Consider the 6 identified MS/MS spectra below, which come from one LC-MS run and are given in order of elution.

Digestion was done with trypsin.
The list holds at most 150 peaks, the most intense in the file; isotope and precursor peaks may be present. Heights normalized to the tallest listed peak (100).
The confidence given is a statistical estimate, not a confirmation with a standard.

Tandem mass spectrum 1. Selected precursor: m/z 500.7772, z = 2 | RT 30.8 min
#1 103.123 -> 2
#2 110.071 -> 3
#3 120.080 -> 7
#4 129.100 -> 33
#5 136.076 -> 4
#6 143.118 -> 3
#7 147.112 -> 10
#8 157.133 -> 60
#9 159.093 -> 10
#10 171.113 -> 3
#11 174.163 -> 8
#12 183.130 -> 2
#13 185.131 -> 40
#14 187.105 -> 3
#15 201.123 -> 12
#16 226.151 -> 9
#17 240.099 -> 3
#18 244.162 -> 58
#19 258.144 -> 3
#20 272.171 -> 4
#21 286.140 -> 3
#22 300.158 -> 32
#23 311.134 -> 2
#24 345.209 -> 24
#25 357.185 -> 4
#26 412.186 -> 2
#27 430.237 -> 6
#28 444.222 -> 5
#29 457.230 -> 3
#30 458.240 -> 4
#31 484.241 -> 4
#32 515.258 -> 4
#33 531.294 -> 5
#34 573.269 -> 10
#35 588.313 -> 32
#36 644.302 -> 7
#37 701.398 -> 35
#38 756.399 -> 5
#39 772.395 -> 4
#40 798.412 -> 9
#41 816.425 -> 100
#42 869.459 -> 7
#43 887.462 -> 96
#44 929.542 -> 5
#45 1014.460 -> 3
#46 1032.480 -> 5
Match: IADLGWTPK (99%)
Peaks accounted for: 143.118 = LG-28 internal; 147.112 = y(1); 157.133 = a(2); 159.093 = Imm-W; 171.113 = LG internal; 185.131 = b(2); 244.162 = y(2); 286.140 = DLG internal; 300.158 = b(3); 345.209 = y(3); 458.240 = LGWT internal; 531.294 = y(4); 588.313 = y(5); 701.398 = y(6); 798.412 = y(7)-18; 816.425 = y(7); 869.459 = y(8)-18; 887.462 = y(8)

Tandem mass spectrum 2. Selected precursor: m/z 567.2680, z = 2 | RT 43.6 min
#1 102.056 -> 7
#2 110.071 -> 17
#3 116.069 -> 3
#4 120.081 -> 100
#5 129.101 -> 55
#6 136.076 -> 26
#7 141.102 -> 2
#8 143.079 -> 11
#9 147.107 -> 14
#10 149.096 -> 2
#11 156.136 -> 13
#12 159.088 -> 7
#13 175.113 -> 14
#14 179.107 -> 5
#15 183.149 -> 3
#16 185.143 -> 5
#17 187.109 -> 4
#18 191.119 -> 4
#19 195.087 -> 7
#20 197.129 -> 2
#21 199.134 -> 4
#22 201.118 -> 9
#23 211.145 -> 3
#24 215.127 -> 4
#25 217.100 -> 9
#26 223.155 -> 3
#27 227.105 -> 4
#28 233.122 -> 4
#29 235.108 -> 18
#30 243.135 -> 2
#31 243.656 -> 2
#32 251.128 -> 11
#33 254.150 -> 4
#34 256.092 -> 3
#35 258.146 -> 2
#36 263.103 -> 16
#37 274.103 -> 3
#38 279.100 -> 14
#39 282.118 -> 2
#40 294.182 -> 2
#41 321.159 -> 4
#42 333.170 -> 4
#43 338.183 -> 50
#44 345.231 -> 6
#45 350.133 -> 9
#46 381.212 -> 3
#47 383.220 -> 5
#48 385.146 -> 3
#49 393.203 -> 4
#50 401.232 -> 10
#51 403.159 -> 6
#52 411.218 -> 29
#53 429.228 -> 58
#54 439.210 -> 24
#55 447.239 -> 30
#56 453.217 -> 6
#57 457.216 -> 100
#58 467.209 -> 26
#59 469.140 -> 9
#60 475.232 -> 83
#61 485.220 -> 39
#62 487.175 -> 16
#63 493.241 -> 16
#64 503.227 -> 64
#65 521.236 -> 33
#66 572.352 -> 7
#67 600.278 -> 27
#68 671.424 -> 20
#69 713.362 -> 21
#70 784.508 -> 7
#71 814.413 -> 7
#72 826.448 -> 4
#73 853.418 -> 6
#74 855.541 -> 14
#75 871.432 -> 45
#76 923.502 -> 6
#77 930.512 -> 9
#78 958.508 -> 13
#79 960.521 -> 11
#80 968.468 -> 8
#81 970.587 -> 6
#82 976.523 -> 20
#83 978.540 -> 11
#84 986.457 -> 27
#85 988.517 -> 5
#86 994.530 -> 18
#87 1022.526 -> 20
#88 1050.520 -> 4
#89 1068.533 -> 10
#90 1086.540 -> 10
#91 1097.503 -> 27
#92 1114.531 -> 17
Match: FDGTIFDYR (99%)
Peaks accounted for: 120.081 = Imm-F; 136.076 = Imm-Y; 235.108 = a(2); 256.092 = DGT-18 internal; 263.103 = b(2); 274.103 = DGT internal; 321.159 = y(2)-17; 338.183 = y(2); 403.159 = b(4)-18; 485.220 = y(8)-17^2; 600.278 = y(4); 713.362 = y(5); 814.413 = y(6); 853.418 = y(7)-18; 871.432 = y(7); 986.457 = y(8)

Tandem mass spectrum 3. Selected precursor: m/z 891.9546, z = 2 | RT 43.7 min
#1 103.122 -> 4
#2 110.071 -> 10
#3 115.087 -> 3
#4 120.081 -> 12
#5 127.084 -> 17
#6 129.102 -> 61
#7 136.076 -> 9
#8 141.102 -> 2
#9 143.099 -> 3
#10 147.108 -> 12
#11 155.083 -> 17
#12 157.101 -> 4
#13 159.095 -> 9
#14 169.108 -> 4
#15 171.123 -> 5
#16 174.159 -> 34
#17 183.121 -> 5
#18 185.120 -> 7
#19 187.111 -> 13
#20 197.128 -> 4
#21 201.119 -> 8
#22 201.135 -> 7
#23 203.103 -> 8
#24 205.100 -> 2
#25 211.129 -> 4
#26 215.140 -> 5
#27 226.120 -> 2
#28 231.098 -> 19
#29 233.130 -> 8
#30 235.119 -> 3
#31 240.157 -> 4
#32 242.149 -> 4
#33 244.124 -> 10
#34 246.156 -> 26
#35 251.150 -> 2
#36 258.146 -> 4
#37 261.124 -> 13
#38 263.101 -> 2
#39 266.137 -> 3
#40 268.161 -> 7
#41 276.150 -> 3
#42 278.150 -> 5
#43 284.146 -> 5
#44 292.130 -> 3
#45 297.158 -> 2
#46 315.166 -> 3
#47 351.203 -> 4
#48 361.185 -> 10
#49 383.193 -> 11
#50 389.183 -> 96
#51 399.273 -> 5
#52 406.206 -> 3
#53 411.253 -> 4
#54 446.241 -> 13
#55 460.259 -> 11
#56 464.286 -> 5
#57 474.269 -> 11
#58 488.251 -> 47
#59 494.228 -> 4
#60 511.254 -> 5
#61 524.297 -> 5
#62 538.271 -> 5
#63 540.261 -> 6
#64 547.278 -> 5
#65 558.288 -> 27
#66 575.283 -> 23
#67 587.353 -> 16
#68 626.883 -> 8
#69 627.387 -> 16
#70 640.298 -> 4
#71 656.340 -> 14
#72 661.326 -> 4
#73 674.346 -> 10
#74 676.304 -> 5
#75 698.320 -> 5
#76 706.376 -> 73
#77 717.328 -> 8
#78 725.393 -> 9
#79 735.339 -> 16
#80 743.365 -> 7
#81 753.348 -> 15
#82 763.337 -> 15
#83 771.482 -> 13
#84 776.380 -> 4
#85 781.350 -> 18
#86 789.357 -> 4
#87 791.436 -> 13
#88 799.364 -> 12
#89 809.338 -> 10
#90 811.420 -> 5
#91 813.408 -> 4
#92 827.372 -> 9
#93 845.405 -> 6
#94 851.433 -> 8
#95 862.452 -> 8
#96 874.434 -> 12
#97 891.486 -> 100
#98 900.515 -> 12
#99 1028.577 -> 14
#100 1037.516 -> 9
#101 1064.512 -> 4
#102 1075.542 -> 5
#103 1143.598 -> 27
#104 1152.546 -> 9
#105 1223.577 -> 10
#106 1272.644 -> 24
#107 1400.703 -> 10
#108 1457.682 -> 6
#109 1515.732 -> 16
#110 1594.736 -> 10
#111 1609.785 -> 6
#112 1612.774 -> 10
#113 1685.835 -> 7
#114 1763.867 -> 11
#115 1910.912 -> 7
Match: GPLDQEDQEAIILDAR (90%)
Peaks accounted for: 127.084 = a(2); 155.083 = b(2); 246.156 = y(2); 268.161 = b(3); 361.185 = y(3); 383.193 = b(4); 474.269 = y(4); 494.228 = b(5)-17; 511.254 = b(5); 587.353 = y(5); 640.298 = b(6); 771.482 = y(7); 900.515 = y(8); 1028.577 = y(9); 1143.598 = y(10); 1272.644 = y(11); 1400.703 = y(12); 1515.732 = y(13)

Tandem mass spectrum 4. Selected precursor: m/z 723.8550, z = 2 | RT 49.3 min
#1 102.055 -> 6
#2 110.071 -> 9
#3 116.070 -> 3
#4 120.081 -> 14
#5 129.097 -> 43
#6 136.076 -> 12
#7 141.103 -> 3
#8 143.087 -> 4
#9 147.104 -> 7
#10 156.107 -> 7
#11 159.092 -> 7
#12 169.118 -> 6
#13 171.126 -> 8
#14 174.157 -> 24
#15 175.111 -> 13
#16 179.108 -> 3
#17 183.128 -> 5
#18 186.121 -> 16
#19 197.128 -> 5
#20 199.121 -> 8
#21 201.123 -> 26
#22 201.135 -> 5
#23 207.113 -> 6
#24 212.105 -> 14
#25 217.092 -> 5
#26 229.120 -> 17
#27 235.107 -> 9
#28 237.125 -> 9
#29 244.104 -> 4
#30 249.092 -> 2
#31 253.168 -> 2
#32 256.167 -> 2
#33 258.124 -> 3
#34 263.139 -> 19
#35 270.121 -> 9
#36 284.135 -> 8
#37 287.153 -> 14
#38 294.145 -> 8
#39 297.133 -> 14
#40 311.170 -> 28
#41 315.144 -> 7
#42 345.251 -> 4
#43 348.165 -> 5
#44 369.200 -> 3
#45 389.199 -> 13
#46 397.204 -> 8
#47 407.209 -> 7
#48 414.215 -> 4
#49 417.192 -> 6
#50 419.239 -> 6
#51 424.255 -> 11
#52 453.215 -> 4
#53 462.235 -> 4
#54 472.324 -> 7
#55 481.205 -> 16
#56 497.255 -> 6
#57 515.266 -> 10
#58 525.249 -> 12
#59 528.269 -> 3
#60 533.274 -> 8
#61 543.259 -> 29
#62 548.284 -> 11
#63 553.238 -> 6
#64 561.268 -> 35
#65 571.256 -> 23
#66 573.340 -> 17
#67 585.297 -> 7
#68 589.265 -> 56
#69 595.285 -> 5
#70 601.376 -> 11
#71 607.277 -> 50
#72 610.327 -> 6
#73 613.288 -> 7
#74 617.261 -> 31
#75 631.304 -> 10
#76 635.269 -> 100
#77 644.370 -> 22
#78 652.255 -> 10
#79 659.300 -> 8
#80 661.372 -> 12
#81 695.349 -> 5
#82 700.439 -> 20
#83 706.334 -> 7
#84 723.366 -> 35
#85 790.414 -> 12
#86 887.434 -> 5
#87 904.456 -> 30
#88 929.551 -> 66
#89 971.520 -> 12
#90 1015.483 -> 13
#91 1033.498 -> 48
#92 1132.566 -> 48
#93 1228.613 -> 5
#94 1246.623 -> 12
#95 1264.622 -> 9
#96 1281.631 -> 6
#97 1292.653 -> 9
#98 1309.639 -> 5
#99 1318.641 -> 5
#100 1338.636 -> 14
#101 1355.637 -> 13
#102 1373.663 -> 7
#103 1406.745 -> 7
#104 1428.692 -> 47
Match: QWVENEIEMLR (99%)
Peaks accounted for: 102.055 = Imm-E; 159.092 = Imm-W; 287.153 = a(2); 297.133 = b(2)-18; 315.144 = b(2); 414.215 = b(3); 419.239 = y(3); 525.249 = b(4)-18; 543.259 = b(4); 548.284 = y(4); 661.372 = y(5); 790.414 = y(6); 887.434 = y(7)-17; 904.456 = y(7); 1015.483 = y(8)-18; 1033.498 = y(8); 1132.566 = y(9); 1318.641 = y(10)

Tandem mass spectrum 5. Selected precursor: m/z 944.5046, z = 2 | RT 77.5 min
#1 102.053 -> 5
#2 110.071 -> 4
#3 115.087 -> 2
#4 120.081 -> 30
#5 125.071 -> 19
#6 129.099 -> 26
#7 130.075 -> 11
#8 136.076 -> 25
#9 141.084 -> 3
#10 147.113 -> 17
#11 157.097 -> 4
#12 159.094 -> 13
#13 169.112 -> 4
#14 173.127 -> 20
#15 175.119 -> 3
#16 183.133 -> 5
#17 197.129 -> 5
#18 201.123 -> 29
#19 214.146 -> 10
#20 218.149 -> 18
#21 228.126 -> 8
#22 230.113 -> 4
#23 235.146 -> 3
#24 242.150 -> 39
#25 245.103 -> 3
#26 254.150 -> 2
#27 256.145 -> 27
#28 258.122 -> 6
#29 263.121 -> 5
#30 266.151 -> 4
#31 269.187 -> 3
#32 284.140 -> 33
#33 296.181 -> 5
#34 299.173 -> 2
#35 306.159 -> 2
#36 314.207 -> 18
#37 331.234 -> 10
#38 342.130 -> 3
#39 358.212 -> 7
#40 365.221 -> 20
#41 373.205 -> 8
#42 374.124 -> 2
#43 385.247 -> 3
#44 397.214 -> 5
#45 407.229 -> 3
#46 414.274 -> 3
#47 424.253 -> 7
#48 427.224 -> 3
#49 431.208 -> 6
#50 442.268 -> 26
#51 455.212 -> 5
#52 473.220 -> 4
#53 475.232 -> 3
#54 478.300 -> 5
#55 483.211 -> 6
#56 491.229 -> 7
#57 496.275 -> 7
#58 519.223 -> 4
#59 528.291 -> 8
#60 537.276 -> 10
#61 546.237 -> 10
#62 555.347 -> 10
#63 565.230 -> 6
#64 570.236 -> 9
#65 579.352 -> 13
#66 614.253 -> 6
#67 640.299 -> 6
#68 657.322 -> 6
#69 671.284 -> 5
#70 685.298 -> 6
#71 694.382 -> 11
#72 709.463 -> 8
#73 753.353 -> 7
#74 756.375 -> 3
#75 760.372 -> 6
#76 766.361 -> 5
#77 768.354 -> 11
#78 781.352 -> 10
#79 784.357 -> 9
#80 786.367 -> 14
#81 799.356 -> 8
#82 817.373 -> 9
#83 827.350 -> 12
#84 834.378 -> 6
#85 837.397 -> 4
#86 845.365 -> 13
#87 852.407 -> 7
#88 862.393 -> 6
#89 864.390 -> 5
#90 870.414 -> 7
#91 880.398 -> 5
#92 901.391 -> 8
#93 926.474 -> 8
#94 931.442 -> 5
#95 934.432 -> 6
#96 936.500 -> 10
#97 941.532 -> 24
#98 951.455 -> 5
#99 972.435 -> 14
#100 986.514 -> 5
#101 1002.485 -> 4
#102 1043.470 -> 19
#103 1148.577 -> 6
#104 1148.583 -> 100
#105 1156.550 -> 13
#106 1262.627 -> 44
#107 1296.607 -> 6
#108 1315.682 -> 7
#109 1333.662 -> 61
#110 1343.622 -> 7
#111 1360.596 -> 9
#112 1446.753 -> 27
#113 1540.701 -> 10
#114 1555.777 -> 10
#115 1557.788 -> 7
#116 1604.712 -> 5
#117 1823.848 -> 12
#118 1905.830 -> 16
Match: SLLQIANPDELDTLFAK (99%)
Peaks accounted for: 120.081 = Imm-F; 147.113 = y(1); 173.127 = a(2); 201.123 = b(2); 218.149 = y(2); 299.173 = IAN internal; 314.207 = b(3); 342.130 = PDE internal; 365.221 = y(3); 414.274 = a(4); 424.253 = b(4)-18; 442.268 = b(4); 455.212 = PDEL internal; 478.300 = y(4); 555.347 = b(5); 570.236 = PDELD internal; 579.352 = y(5); 671.284 = PDELDT internal; 694.382 = y(6); 936.500 = y(8); 1148.583 = y(10); 1262.627 = y(11); 1333.662 = y(12); 1446.753 = y(13); 1557.788 = y(14)-17

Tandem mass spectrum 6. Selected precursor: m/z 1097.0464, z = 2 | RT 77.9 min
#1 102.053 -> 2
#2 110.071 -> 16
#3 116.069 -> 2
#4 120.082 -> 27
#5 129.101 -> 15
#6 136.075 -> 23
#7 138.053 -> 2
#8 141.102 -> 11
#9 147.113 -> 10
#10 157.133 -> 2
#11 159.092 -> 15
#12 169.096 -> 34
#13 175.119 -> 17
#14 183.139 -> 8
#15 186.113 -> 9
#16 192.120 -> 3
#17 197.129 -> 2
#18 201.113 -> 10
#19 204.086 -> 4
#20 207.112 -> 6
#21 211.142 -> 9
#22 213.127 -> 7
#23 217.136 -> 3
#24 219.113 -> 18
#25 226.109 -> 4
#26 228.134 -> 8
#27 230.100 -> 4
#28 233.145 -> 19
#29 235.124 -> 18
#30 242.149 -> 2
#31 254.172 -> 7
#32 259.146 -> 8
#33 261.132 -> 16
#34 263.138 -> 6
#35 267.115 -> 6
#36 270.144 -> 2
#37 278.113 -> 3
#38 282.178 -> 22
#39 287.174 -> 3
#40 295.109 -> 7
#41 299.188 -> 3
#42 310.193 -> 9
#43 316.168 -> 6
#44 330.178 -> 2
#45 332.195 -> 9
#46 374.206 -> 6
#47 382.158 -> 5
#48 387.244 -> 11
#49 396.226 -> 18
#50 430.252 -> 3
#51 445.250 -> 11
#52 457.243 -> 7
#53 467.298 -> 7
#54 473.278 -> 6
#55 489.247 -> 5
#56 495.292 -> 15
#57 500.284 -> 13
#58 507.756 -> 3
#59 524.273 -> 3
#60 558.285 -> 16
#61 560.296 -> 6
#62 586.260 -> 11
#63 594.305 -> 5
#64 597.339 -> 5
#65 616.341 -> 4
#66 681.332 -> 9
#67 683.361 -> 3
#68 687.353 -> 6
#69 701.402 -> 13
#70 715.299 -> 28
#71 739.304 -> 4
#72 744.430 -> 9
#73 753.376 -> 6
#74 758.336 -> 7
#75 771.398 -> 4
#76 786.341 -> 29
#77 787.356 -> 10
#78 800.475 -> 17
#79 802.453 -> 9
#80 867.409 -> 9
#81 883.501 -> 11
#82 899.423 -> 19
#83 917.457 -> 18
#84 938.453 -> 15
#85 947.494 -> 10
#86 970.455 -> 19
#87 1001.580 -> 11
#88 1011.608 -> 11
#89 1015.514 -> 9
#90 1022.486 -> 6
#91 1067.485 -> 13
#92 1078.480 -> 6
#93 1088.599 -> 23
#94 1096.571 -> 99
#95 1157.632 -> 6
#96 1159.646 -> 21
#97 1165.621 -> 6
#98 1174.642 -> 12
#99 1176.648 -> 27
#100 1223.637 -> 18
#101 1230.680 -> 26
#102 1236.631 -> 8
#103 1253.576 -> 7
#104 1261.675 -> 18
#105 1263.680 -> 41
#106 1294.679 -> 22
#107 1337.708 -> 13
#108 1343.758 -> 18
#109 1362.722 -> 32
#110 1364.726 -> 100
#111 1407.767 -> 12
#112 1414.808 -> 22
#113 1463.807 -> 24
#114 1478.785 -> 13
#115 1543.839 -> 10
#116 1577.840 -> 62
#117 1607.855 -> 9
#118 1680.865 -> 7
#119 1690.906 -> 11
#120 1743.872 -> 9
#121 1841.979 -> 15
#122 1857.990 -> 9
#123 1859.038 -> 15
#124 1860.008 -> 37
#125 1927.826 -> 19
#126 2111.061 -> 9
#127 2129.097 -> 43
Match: SFVDHEALAYLM[Oxidation]LANDLVR (90%)
Peaks accounted for: 110.071 = Imm-H; 120.082 = Imm-F; 136.075 = Imm-Y; 175.119 = y(1); 207.112 = a(2); 316.168 = b(3)-18; 586.260 = b(5); 616.341 = y(5); 715.299 = b(6); 786.341 = b(7); 800.475 = y(7); 883.501 = y(8)-64; 899.423 = b(8); 947.494 = y(8); 970.455 = b(9); 1159.646 = y(10)-64; 1223.637 = y(10); 1230.680 = y(11)-64; 1294.679 = y(11); 1343.758 = y(12)-64; 1407.767 = y(12); 1414.808 = y(13)-64; 1478.785 = y(13); 1543.839 = y(14)-64; 1607.855 = y(14)